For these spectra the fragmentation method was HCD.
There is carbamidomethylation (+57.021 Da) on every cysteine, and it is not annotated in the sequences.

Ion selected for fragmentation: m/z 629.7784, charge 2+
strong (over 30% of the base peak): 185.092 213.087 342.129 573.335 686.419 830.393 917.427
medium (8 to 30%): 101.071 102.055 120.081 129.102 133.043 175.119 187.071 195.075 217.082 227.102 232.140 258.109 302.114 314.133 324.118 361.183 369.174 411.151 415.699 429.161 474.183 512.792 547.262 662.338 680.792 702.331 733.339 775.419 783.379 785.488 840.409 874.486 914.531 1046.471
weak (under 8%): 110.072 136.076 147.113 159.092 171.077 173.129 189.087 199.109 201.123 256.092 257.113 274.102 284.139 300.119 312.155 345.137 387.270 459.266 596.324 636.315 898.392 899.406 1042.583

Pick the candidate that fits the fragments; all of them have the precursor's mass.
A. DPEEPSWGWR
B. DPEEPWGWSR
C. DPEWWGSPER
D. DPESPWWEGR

Result: D, DPESPWWEGR.

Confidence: 99%
Labelled peaks: y(6) at 830.393, y(7) at 917.427, a(2) at 185.092, b(2) at 213.087, b(3) at 342.129, y(1) at 175.119, imm E at 102.055, y(4) at 547.262, b(4) at 429.161, y(8) at 1046.471, y(2) at 232.140, y(5) at 733.339, PE internal at 227.102, ES internal at 217.082, y(6) 2+ at 415.699, b(3)-H2O at 324.118, y(3) at 361.183, a(3) at 314.133, EG internal at 187.071, b(2)-H2O at 195.075, b(4)-H2O at 411.151, ES-CO internal at 189.087, PW internal at 284.139, PE-CO internal at 199.109, imm W at 159.092